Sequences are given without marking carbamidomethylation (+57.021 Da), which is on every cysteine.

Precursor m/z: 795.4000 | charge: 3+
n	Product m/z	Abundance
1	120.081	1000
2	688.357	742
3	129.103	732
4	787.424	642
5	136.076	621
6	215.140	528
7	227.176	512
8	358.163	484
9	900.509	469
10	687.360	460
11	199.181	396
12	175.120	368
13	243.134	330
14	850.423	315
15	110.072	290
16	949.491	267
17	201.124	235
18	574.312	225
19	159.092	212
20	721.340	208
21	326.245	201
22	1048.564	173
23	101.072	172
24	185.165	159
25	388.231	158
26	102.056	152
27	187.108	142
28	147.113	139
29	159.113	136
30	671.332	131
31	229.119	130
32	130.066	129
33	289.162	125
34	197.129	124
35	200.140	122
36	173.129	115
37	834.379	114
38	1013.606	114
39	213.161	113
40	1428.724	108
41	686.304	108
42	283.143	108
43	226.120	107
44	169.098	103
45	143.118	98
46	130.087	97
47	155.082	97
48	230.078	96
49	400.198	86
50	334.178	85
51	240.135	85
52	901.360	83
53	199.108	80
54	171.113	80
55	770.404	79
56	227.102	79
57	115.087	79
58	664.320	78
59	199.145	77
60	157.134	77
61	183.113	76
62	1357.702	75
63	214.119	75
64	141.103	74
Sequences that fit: {"LEDLGDGQKANDDIIVNWVNR": "confident"}
Monoisotopic mass: 2383.1768 Da; Precursor mass error: +0.6 ppm; Bond coverage: 12 of 20; From protein: Plastin-3 (PLS3, P13797); Location: 510-530; Species: Homo sapiens
Annotation: 688.36 -> y5; 787.42 -> y6; 215.14 -> a2; 358.16 -> b3; 900.51 -> y7; 175.12 -> y1; 243.13 -> b2; 574.31 -> y4; 159.09 -> immonium W; 326.25 -> internal IIV; 101.07 -> immonium Q; 388.23 -> y3; 102.06 -> immonium E; 671.33 -> y5-17; 289.16 -> y2; 1013.61 -> y8; 1428.72 -> y12; 686.30 -> b13^2+; 230.08 -> internal GDG; 400.20 -> internal VNW; 770.40 -> y6-17; 1357.70 -> y11

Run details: In terms of species, the sample is from Homo sapiens. Conditions of this sample: material: peripheral blood mononuclear cells; treatment: inflammatory stimulation plus dexamethasone; extract: cytoplasmic proteins. For these spectra the fragmentation method was HCD.